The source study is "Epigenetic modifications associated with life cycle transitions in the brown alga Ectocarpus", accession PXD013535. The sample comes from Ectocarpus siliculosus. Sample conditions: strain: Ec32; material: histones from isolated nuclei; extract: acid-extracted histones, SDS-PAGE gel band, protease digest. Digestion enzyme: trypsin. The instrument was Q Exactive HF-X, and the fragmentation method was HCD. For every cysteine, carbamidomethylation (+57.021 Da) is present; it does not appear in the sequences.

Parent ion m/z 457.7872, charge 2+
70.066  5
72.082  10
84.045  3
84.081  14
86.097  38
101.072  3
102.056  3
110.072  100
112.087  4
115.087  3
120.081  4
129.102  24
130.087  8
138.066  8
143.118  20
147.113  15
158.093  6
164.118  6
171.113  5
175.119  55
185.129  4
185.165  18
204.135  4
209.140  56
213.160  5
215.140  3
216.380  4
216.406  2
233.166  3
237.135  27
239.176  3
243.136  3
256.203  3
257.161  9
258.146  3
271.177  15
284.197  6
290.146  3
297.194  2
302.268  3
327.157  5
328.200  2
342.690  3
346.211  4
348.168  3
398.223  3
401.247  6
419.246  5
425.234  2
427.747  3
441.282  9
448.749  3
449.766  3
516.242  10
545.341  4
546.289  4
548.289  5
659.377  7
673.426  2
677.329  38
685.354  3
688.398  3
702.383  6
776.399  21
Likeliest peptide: LK(+14.02)LTGPSGK
Match confidence: 40%
Precursor neutral mass: 913.560 Da
Assigned peaks:
| m/z | ion |
|---|---|
| 70.066 | immonium P |
| 84.081 | immonium K-NH3 |
| 86.097 | immonium L/I |
| 129.102 | y1-H2O |
| 130.087 | y1-NH3 |
| 147.113 | y1 |
| 204.135 | y2 |
| 239.176 | b2-NH3 |
| 256.203 | b2 |
| 401.247 | y8++ |
| 546.289 | y6 |
| 659.377 | y7 |